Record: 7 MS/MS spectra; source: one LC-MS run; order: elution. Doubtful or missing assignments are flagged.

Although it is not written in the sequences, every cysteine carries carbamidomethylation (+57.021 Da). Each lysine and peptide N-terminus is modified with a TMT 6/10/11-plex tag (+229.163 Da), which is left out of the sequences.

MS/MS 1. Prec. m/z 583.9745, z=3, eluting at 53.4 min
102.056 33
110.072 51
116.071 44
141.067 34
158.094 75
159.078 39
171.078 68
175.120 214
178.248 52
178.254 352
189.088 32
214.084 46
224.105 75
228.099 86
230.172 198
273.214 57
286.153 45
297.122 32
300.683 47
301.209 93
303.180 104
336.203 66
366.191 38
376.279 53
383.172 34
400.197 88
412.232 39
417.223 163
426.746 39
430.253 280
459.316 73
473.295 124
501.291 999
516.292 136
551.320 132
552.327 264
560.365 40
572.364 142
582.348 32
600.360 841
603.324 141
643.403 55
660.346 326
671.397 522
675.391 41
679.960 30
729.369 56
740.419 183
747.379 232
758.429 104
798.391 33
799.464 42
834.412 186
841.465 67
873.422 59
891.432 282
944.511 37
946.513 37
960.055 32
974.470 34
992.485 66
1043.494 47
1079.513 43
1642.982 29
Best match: AEAVASTGSSGSVNGAR
Assignment confidence: very strong, 99%
Modifications: only the fixed ones; Intensity explained: 76%; Bond coverage: 15 of 16; Order not fixed by the main ion series: G15-A16
Identified fragments:
102.056 33 imm(E)
110.072 51 ?
116.071 44 ?
141.067 34 int AS-H2O
158.094 75 y1-NH3+
159.078 39 int AS
171.078 68 int ST-H2O
175.120 214 y1+
178.248 52 ?
178.254 352 ?
189.088 32 int ST
214.084 46 ?
224.105 75 ?
228.099 86 ?
230.172 198 intact tag
273.214 57 a1+
286.153 45 y3-NH3+
297.122 32 ?
300.683 47 ?
301.209 93 b1+
303.180 104 y3+
336.203 66 ?
366.191 38 ?
376.279 53 ?
383.172 34 ?
400.197 88 y4-NH3+
412.232 39 ?
417.223 163 y4+
426.746 39 ?
430.253 280 b2+
459.316 73 ?
473.295 124 a3+
501.291 999 b3+
516.292 136 y5+
551.320 132 ?
552.327 264 ?
560.365 40 ?
572.364 142 a4+
582.348 32 b4-H2O+
600.360 841 b4+
603.324 141 y6+
643.403 55 a5+
660.346 326 y7+
671.397 522 b5+
675.391 41 ?
679.960 30 ?
729.369 56 y8-H2O+
740.419 183 b6-H2O+
747.379 232 y8+
758.429 104 b6+
798.391 33 ?
799.464 42 ?
834.412 186 y9+
841.465 67 b7-H2O+
873.422 59 y10-H2O+
891.432 282 y10+
944.511 37 ?
946.513 37 ?
960.055 32 ?
974.470 34 y11-H2O+
992.485 66 y11+
1043.494 47 ?
1079.513 43 y12+
1642.982 29 ?

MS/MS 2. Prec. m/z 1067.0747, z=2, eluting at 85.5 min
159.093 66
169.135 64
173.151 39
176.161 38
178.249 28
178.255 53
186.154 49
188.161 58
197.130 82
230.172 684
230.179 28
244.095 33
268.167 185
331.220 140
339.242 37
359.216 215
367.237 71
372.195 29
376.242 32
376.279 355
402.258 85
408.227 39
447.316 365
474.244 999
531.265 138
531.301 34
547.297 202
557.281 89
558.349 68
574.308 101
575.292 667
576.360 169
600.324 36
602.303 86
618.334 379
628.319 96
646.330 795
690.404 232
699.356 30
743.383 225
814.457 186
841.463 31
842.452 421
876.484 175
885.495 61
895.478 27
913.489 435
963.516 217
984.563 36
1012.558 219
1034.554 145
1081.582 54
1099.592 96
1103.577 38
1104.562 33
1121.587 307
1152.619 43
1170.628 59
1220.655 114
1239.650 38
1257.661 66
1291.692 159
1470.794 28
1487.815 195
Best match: Q(+0.98)DTAPVAVSASWNEAK
Assignment confidence: very strong, 99%
Modifications: deamidation on Q1; Intensity explained: 91%; Bond coverage: 15 of 15; Order not fixed by the main ion series: none
Identified fragments:
159.093 66 imm(W)
169.135 64 int PV-CO
173.151 39 ?
176.161 38 ?
178.249 28 ?
178.255 53 ?
186.154 49 ?
188.161 58 ?
197.130 82 int PV
230.172 684 intact tag
230.179 28 ?
244.095 33 int NE
268.167 185 int APV
331.220 140 a1+
339.242 37 ?
359.216 215 b1+
367.237 71 int PVAV
372.195 29 ?
376.242 32 ?
376.279 355 y1+
402.258 85 ?
408.227 39 ?
447.316 365 y2+
474.244 999 b2+
531.265 138 ?
531.301 34 ?
547.297 202 a3+
557.281 89 b3-H2O+
558.349 68 y3-H2O+
574.308 101 ?
575.292 667 b3+
576.360 169 y3+
600.324 36 ?
602.303 86 ?
618.334 379 a4+
628.319 96 b4-H2O+
646.330 795 b4+
690.404 232 y4+
699.356 30 ?
743.383 225 b5+
814.457 186 a6+
841.463 31 ?
842.452 421 b6+
876.484 175 y5+
885.495 61 a7+
895.478 27 b7-H2O+
913.489 435 b7+
963.516 217 y6+
984.563 36 a8+
1012.558 219 b8+
1034.554 145 y7+
1081.582 54 b9-H2O+
1099.592 96 b9+
1103.577 38 y8-H2O+
1104.562 33 y8-NH3+
1121.587 307 y8+
1152.619 43 b10-H2O+
1170.628 59 b10+
1220.655 114 y9+
1239.650 38 b11-H2O+
1257.661 66 b11+
1291.692 159 y10+
1470.794 28 y12-NH3+
1487.815 195 y12+

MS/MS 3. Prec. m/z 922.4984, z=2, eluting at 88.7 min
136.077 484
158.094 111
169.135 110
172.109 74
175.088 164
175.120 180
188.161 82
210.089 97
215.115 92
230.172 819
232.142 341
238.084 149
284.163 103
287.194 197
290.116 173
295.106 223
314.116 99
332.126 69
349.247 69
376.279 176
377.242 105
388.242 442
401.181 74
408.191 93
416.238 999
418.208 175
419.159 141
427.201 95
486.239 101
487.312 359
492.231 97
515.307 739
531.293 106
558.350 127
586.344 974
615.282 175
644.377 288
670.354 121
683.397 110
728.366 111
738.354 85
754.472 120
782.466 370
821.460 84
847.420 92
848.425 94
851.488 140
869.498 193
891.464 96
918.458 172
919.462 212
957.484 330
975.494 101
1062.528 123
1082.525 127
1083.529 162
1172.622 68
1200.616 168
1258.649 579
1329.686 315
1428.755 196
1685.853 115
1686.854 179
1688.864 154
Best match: GEVAPVSW(+15.99)ELLGEGR
Assignment confidence: moderate, 75%
Identified fragments:
136.077 484 ?
158.094 111 y1-NH3+
169.135 110 ?
172.109 74 ?
175.088 164 ?
175.120 180 y1+
188.161 82 ?
210.089 97 ?
215.115 92 y2-NH3+
230.172 819 intact tag
232.142 341 y2+
238.084 149 ?
284.163 103 int PVS
287.194 197 b1+
290.116 173 int SW(+15.99)
295.106 223 ?
314.116 99 int W(+15.99)E-H2O
332.126 69 int W(+15.99)E
349.247 69 ?
376.279 176 ?
377.242 105 ?
388.242 442 a2+
401.181 74 y4-NH3+
408.191 93 ?
416.238 999 b2+
418.208 175 y4+
419.159 141 int SW(+15.99)E
427.201 95 ?
486.239 101 int PVSW(+15.99)
487.312 359 a3+
492.231 97 ?
515.307 739 b3+
531.293 106 y5+
558.350 127 a4+
586.344 974 b4+
615.282 175 int PVSW(+15.99)E
644.377 288 y6+
670.354 121 ?
683.397 110 b5+
728.366 111 int PVSW(+15.99)EL
738.354 85 ?
754.472 120 a6+
782.466 370 b6+
821.460 84 ?
847.420 92 ?
848.425 94 ?
851.488 140 b7-H2O+
869.498 193 b7+
891.464 96 ?
918.458 172 ?
919.462 212 ?
957.484 330 y8-H2O+
975.494 101 y8+
1062.528 123 y9+
1082.525 127 ?
1083.529 162 ?
1172.622 68 a9+
1200.616 168 b9+
1258.649 579 y11+
1329.686 315 y12+
1428.755 196 y13+
1685.853 115 ?
1686.854 179 ?
1688.864 154 ?

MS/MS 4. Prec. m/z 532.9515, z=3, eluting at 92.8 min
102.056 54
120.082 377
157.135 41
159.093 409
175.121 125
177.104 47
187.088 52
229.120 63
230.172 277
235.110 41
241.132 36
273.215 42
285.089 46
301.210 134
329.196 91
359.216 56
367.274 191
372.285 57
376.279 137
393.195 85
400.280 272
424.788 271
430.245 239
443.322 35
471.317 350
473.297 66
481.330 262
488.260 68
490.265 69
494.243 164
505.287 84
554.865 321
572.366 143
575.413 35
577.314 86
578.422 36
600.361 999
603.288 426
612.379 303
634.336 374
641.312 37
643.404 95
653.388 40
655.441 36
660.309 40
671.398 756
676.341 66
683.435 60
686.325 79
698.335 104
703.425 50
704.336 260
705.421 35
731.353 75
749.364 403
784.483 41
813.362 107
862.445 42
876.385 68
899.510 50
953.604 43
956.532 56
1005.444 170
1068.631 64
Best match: AVAEALN(+0.98)GFTAM(+15.99)R
Assignment confidence: very strong, 99%
Modifications: deamidation on N7 and oxidation on M12; Intensity explained: 58%; Bond coverage: 11 of 12; Order not fixed by the main ion series: A11-M12
Identified fragments:
102.056 54 imm(E)
120.082 377 imm(F)
157.135 41 ?
159.093 409 ?
175.121 125 y1+
177.104 47 ?
187.088 52 ?
229.120 63 ?
230.172 277 intact tag
235.110 41 ?
241.132 36 ?
273.215 42 a1+
285.089 46 ?
301.210 134 b1+
329.196 91 y3-CH4SO+
359.216 56 ?
367.274 191 ?
372.285 57 a2+
376.279 137 ?
393.195 85 y3+
400.280 272 b2+
424.788 271 ?
430.245 239 y4-CH4SO+
443.322 35 a3+
471.317 350 b3+
473.297 66 ?
481.330 262 ?
488.260 68 ?
490.265 69 ?
494.243 164 y4+
505.287 84 ?
554.865 321 ?
572.366 143 a4+
575.413 35 ?
577.314 86 y5-CH4SO+
578.422 36 ?
600.361 999 b4+
603.288 426 ?
612.379 303 ?
634.336 374 y6-CH4SO+
641.312 37 y5+
643.404 95 a5+
653.388 40 b5-H2O+
655.441 36 ?
660.309 40 ?
671.398 756 b5+
676.341 66 ?
683.435 60 ?
686.325 79 ?
698.335 104 y6+
703.425 50 ?
704.336 260 ?
705.421 35 ?
731.353 75 ?
749.364 403 y7-CH4SO+
784.483 41 b6+
813.362 107 y7+
862.445 42 y8-CH4SO+
876.385 68 ?
899.510 50 b7+
953.604 43 ?
956.532 56 b8+
1005.444 170 ?
1068.631 64 ?

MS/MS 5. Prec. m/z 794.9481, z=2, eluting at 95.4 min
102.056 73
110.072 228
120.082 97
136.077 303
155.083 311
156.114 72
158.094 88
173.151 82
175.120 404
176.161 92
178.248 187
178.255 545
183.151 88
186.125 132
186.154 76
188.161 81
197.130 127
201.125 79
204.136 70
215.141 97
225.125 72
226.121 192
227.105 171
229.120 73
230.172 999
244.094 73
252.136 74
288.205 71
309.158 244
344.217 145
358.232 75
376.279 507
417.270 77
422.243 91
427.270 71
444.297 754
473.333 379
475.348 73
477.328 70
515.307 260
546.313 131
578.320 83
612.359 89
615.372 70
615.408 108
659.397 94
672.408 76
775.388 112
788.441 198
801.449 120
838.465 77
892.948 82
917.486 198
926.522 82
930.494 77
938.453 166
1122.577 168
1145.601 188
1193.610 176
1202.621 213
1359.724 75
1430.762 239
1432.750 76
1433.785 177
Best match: NTTIEELN(+0.98)GVLR
Assignment confidence: very strong, 99%
Modifications: deamidation on N8; Intensity explained: 37%; Bond coverage: 9 of 11; Order not fixed by the main ion series: L7-N8
Identified fragments:
102.056 73 imm(E)
110.072 228 ?
120.082 97 ?
136.077 303 ?
155.083 311 ?
156.114 72 ?
158.094 88 y1-NH3+
173.151 82 ?
175.120 404 y1+
176.161 92 ?
178.248 187 ?
178.255 545 ?
183.151 88 ?
186.125 132 ?
186.154 76 ?
188.161 81 ?
197.130 127 ?
201.125 79 ?
204.136 70 ?
215.141 97 ?
225.125 72 ?
226.121 192 ?
227.105 171 ?
229.120 73 ?
230.172 999 intact tag
244.094 73 ?
252.136 74 ?
288.205 71 y2+
309.158 244 ?
344.217 145 b1+
358.232 75 ?
376.279 507 ?
417.270 77 a2+
422.243 91 ?
427.270 71 y4-NH3+
444.297 754 y4+
473.333 379 ?
475.348 73 ?
477.328 70 ?
515.307 260 ?
546.313 131 b3+
578.320 83 ?
612.359 89 ?
615.372 70 ?
615.408 108 ?
659.397 94 b4+
672.408 76 y6+
775.388 112 ?
788.441 198 b5+
801.449 120 y7+
838.465 77 ?
892.948 82 ?
917.486 198 b6+
926.522 82 ?
930.494 77 y8+
938.453 166 ?
1122.577 168 ?
1145.601 188 b8+
1193.610 176 ?
1202.621 213 b9+
1359.724 75 ?
1430.762 239 ?
1432.750 76 ?
1433.785 177 ?

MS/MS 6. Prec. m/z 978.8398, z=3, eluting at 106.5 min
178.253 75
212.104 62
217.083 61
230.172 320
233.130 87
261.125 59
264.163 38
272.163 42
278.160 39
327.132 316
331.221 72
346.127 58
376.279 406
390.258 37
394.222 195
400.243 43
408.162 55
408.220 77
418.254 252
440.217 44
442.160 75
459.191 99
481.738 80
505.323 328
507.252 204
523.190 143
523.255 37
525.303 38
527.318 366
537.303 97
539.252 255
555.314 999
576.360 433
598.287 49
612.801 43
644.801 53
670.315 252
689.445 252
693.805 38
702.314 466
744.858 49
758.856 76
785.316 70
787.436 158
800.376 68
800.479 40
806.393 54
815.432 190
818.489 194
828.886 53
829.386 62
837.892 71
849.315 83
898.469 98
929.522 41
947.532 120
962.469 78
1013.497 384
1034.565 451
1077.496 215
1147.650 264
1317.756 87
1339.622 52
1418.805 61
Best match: TSHPYM(+15.99)DPNDLTGIISEELAEK
Assignment confidence: very strong, 99%
Modifications: oxidation on M6; Intensity explained: 87%; Bond coverage: 19 of 21; Order not fixed by the main ion series: P4-Y5, P8-N9
Identified fragments:
178.253 75 ?
212.104 62 int PN
217.083 61 int SE
230.172 320 intact tag
233.130 87 int PY-CO
261.125 59 int PY
264.163 38 ?
272.163 42 int LTG
278.160 39 b3++
327.132 316 int DPN
331.221 72 b1+
346.127 58 int SEE
376.279 406 y1+
390.258 37 a2+
394.222 195 ?
400.243 43 b2-H2O+
408.162 55 int PYM(+15.99)
408.220 77 b5++
418.254 252 b2+
440.217 44 int PNDL
442.160 75 int DPND
459.191 99 ?
481.738 80 b6++
505.323 328 y2+
507.252 204 ?
523.190 143 int PYM(+15.99)D
523.255 37 ?
525.303 38 ?
527.318 366 a3+
537.303 97 b3-H2O+
539.252 255 b7++
555.314 999 b3+
576.360 433 y3+
598.287 49 int PNDLTG
612.801 43 ?
644.801 53 b9++
670.315 252 ?
689.445 252 y4+
693.805 38 b10-NH3++
702.314 466 b10++
744.858 49 ?
758.856 76 b11++
785.316 70 ?
787.436 158 a5+
800.376 68 b12-H2O++
800.479 40 y5-H2O+
806.393 54 ?
815.432 190 b5+
818.489 194 y5+
828.886 53 b13-H2O++
829.386 62 b13-NH3++
837.892 71 b13++
849.315 83 ?
898.469 98 b6-CH4SO+
929.522 41 ?
947.532 120 y6+
962.469 78 b6+
1013.497 384 b7-CH4SO+
1034.565 451 y7+
1077.496 215 b7+
1147.650 264 y8+
1317.756 87 y10+
1339.622 52 b10-CH4SO+
1418.805 61 y11+

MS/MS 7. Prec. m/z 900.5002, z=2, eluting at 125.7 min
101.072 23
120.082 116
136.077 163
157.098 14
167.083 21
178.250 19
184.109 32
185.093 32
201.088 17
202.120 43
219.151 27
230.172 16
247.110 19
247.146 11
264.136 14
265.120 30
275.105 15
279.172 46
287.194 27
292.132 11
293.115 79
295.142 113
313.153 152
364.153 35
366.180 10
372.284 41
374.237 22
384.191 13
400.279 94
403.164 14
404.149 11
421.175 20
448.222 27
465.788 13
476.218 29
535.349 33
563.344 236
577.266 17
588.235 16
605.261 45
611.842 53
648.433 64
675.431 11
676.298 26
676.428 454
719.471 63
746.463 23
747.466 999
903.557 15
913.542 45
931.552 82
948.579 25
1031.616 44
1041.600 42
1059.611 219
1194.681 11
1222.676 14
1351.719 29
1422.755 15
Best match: GIYLAPSQYEAVFL
Assignment confidence: very strong, 99%
Modifications: only the fixed ones; Intensity explained: 91%; Bond coverage: 11 of 13; Order not fixed by the main ion series: P6-S7, F13-L14
Identified fragments:
101.072 23 imm(Q)
120.082 116 imm(F)
136.077 163 imm(Y)
157.098 14 int PS-CO
167.083 21 int PS-H2O
178.250 19 ?
184.109 32 ?
185.093 32 int PS
201.088 17 int EA
202.120 43 ?
219.151 27 int VF-CO
230.172 16 intact tag
247.110 19 ?
247.146 11 int VF
264.136 14 int QY-CO
265.120 30 int YE-CO
275.105 15 int YE-H2O
279.172 46 y2+
287.194 27 b1+
292.132 11 int QY
293.115 79 int YE
295.142 113 int PSQ-H2O
313.153 152 int PSQ
364.153 35 int YEA
366.180 10 ?
372.284 41 a2+
374.237 22 ?
384.191 13 int APSQ
400.279 94 b2+
403.164 14 int QYE-H2O
404.149 11 ?
421.175 20 int QYE
448.222 27 ?
465.788 13 ?
476.218 29 int PSQY
535.349 33 a3+
563.344 236 b3+
577.266 17 ?
588.235 16 ?
605.261 45 int PSQYE
611.842 53 ?
648.433 64 a4+
675.431 11 ?
676.298 26 int PSQYEA
676.428 454 b4+
719.471 63 a5+
746.463 23 ?
747.466 999 b5+
903.557 15 a7+
913.542 45 b7-H2O+
931.552 82 b7+
948.579 25 ?
1031.616 44 a8+
1041.600 42 b8-H2O+
1059.611 219 b8+
1194.681 11 a9+
1222.676 14 b9+
1351.719 29 b10+
1422.755 15 b11+

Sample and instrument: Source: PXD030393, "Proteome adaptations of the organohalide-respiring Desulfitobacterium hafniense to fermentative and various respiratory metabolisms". In terms of species, the sample is from Desulfitobacterium hafniense DCB-2. Sample conditions: strain: DCB-2; material: cells; extract: OFF-Gel peptide fraction; fraction: 01. Proteolytic enzyme: trypsin. Instrument: Orbitrap Fusion Lumos, HCD.